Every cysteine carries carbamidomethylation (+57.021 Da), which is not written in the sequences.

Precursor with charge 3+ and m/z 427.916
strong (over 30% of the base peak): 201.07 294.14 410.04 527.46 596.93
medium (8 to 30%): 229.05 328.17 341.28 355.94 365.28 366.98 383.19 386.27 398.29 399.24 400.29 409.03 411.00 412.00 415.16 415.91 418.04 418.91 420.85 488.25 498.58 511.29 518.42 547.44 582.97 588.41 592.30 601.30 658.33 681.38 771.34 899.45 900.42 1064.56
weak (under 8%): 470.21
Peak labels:
- 201.07: a2
- 229.05: b2
- 341.28: y7++
- 383.19: y4
- 386.27: b8++
- 399.24: b4-H2O
- 470.21: b5-H2O
- 488.25: b5
- 511.29: y5
- 518.42: y11-H2O++
- 527.46: y11++
- 547.44: b11++
- 596.93: b12++
- 601.30: b6
- 658.33: b7
- 681.38: y7
- 771.34: b8
- 899.45: b9
- 900.42: b9 13C
Putative peptide: DISTALGLKPPVA
Chance of being right: 99%
Modifications: none
Molecular formula: C58H100N14O18
Backbone bonds with an ion: 8 of 12
Order not shown by the fragments: D1-I2, S3-A5

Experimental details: The study profiles the proteome of Salmonella enterica serovar Typhimurium cells infected with the giant phage SPN3US. It compares them with an uninfected culture at 20 minutes post infection. Each sample's gel lane was cut into six slices that were analysed separately. The enzyme used for digestion was trypsin. Instrument: LTQ Orbitrap Velos. Fragment tolerance: 0.5 m/z.